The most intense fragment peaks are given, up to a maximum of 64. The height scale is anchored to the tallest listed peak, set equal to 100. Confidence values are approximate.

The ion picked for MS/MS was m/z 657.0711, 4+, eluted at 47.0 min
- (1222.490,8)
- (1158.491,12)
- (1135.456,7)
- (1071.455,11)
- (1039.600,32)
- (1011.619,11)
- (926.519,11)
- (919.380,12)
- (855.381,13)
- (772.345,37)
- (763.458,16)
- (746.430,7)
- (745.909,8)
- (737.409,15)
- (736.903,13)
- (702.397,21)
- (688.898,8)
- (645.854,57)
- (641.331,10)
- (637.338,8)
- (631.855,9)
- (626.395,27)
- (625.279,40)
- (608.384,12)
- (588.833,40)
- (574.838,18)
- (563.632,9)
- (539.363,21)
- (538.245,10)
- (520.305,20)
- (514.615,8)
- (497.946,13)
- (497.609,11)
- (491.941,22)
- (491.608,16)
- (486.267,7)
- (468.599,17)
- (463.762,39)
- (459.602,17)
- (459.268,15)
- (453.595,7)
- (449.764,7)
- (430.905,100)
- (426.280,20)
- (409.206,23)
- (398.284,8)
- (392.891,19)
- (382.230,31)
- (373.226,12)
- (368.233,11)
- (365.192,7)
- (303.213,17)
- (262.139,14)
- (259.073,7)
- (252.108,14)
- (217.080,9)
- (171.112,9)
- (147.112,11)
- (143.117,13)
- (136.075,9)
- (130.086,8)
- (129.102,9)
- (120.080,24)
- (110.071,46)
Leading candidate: RAVVLSHYIHNLSSEM(ox)FSEFDK
Confidence: high
Modified residues: oxidation on M16
Formula: C117H177N31O36S
Precursor error: -5.3 ppm
Backbone bonds with an ion: 17 of 21
Precursor neutral mass: 2624.255 Da
Explained peaks:
| m/z | ion |
|---|---|
| 110.07 | immonium H |
| 120.08 | immonium F |
| 129.10 | y1-H2O |
| 130.09 | y1-NH3 |
| 136.08 | immonium Y |
| 143.12 | internal AV-CO |
| 147.11 | y1 |
| 171.11 | internal AV |
| 217.08 | internal SE |
| 252.11 | internal HN |
| 262.14 | y2 |
| 365.19 | internal IHN |
| 373.23 | b7-H2O 2+ |
| 382.23 | b7 2+ |
| 392.89 | b10 3+ |
| 398.28 | a4 |
| 409.21 | y3 |
| 426.28 | b4 |
| 430.91 | b11 3+ |
| 463.76 | b8 2+ |
| 468.60 | b12 3+ |
| 497.61 | b13 3+ |
| 497.95 | b13 3+ isotope |
| 520.31 | b9 2+ |
| 538.25 | y4 |
| 539.36 | b5 |
| 588.83 | b10 2+ |
| 608.38 | b6-H2O |
| 625.28 | y5 |
| 626.40 | b6 |
| 637.34 | b11-NH3 2+ |
| 645.85 | b11 2+ |
| 702.40 | b12 2+ |
| 736.90 | b13-H2O 2+ |
| 737.41 | b13-H2O 2+ isotope |
| 745.91 | b13 2+ |
| 746.43 | b7-NH3 |
| 763.46 | b7 |
| 772.35 | y6 |
| 855.38 | y7-CH4SO |
| 919.38 | y7 |
| 926.52 | b8 |
| 1039.60 | b9 |
| 1071.46 | y9-CH4SO |
| 1135.46 | y9 |
| 1158.49 | y10-CH4SO |
| 1222.49 | y10 |

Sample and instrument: The sample was sourced from Homo sapiens. Fragmentation method: HCD.